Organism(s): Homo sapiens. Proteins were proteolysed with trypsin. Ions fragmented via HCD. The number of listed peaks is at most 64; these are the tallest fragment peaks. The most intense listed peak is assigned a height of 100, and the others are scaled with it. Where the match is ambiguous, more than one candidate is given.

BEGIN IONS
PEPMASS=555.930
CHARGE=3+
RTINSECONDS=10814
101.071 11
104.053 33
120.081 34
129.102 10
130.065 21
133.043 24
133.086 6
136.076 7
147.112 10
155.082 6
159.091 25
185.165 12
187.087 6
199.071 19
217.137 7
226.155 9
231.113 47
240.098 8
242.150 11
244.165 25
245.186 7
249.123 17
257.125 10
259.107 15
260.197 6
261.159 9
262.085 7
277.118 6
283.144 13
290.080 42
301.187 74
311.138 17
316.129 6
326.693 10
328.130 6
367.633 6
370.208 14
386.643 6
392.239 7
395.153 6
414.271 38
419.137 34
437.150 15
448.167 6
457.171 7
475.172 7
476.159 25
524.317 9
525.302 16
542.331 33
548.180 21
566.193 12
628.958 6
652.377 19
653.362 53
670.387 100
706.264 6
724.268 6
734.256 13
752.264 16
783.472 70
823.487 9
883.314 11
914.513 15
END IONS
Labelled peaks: 147.11 [y1 +K] | 244.17 [y2 +P] | 301.19 [y3 +G] | 414.27 [y4 +I] | 542.33 [y5 +Q] | 670.39 [y6 +Q] | 783.47 [y7 +I] | 392.24 [y7 2+] | 914.51 [y8 +M] | 277.12 [b2 +EF] | 437.15 [b3 +C(+57.02)] | 566.19 [b4 +E] | 752.26 [b5 +W] | 883.31 [b6 +M] | 129.10 [y1-H2O] | 226.16 [y2-H2O] | 525.30 [y5-NH3] | 653.36 [y6-NH3] | 259.11 [b2-H2O] | 419.14 [b3-H2O] | 548.18 [b4-H2O] | 734.26 [b5-H2O] | 249.12 [a2] | 155.08 [GP internal] | 242.15 [IQ internal] | 257.13 [QQ internal] | 262.09 [C(+57.02)E-CO internal] | 290.08 [C(+57.02)E internal] | 316.13 [EW internal] | 370.21 [IQQ internal] | 476.16 [C(+57.02)EW internal] | 101.07 [imm Q] | 104.05 [imm M] | 120.08 [imm F] | 133.04 [imm C(cam)] | 159.09 [imm W]
Call: EFC(+57.02)EWMIQQIGPK (prob. 99%)
PTMs: carbamidomethylation on C3
Explained intensity: 75%
Cleavages seen: 11 of 12
Observed mass: 1664.768 Da
Order taken from the database: E1-F2